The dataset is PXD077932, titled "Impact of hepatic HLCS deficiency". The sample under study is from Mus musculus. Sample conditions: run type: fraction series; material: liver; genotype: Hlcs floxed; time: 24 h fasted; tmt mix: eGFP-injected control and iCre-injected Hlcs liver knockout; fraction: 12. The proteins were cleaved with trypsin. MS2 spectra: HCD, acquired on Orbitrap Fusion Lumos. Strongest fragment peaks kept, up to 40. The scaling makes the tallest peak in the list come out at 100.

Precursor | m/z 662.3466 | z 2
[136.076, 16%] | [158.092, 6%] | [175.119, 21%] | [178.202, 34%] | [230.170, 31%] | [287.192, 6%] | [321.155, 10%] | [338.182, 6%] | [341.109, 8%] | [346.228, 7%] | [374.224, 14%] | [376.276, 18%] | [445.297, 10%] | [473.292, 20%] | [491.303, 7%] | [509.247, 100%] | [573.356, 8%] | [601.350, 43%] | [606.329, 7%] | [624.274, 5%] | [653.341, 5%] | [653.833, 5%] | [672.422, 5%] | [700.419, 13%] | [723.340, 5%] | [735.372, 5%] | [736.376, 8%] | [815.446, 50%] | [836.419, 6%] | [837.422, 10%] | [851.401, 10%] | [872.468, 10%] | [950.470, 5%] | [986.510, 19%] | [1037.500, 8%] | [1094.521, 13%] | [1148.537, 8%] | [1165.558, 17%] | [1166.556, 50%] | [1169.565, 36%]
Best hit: (tmt)-GSVQVDGNYR (firm)
PTMs: a TMT 6/10/11-plex tag on the N-terminus
Theoretical neutral mass: 1322.6782 Da
Precursor mass error: +0.4 ppm
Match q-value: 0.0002
Source protein: Cytochrome P450 4A10 (Cyp4a10, O88833)
Position in protein: 205-214
Measured neutral mass: 1322.679 Da
Residues the ladder does not order: none
Matched peaks:
- 136.076: Imm-Y
- 158.092: y1-17
- 175.119: y1
- 230.170: intact tag
- 287.192: b1
- 321.155: y2-17
- 338.182: y2
- 346.228: a2
- 374.224: b2
- 445.297: a3
- 473.292: b3
- 509.247: y4
- 573.356: a4
- 601.350: b4
- 624.274: y5
- 653.341: parent-18^2+
- 653.833: parent-17^2+
- 672.422: a5
- 700.419: b5
- 723.340: y6
- 815.446: b6
- 851.401: y7
- 872.468: b7
- 950.470: y8
- 986.510: b8
- 1037.500: y9